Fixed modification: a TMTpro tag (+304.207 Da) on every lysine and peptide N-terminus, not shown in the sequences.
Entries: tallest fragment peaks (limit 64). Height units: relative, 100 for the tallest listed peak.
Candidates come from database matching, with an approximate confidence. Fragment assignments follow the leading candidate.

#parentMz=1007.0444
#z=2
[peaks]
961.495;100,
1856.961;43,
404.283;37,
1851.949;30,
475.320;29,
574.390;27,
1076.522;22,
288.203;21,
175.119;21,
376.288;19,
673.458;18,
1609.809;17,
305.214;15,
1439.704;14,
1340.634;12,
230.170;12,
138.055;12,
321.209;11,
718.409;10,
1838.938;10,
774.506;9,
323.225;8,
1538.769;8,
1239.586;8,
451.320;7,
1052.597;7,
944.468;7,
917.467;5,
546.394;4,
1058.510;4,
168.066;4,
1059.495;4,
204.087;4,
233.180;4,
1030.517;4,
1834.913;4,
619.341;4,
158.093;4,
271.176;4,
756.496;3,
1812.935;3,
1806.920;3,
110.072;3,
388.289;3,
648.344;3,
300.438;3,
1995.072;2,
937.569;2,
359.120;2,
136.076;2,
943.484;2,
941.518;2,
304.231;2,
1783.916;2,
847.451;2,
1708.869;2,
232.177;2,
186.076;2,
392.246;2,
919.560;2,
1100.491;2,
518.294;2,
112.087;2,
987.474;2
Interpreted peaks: 112.087: imm. R-17 | 136.076: imm. Y | 158.093: y1-17 | 175.119: y1 | 271.176: y2-17 | 288.203: y2 | 305.214: cleaved tag | 359.120: internal N(deam)NE | 376.288: a1 | 404.283: b1 | 475.320: b2 | 518.294: y4 | 546.394: a3 | 574.390: b3 | 619.341: y5 | 673.458: b4 | 718.409: y6 | 756.496: b5-18 | 774.506: b5 | 847.451: y7 | 919.560: b6-18 | 937.569: b6 | 943.484: y8-18 | 944.468: y8-17 | 961.495: y8 | 1052.597: b7 | 1058.510: y9-18 | 1059.495: y9-17 | 1076.522: y9 | 1239.586: y10 | 1340.634: y11 | 1439.704: y12 | 1538.769: y13 | 1609.809: y14 | 1708.869: b13-17
ID: VAVVTYN(deam)NEVTTEIR
Conf.: very strong, 99%
Could also be: n/a
Mods: deamidation on N7
Formula: C82[13C]7H146N20[15N]2O30
Calculated monoisotopic mass: 2012.0751 Da
Mass error: -0.4 ppm
Bond coverage: 13 of 14
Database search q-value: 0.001
From protein: Collagen alpha-3(VI) chain (COL6A3, P12111)
Measured neutral mass: 2012.074 Da
Order not fixed by the main ion series: T12-E13

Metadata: Species of origin: Homo sapiens. The enzyme used for digestion was trypsin. The instrument was Q Exactive HF-X. Peaks come from MaxQuant's processed lists, in which most multiply charged fragments are given as 1+.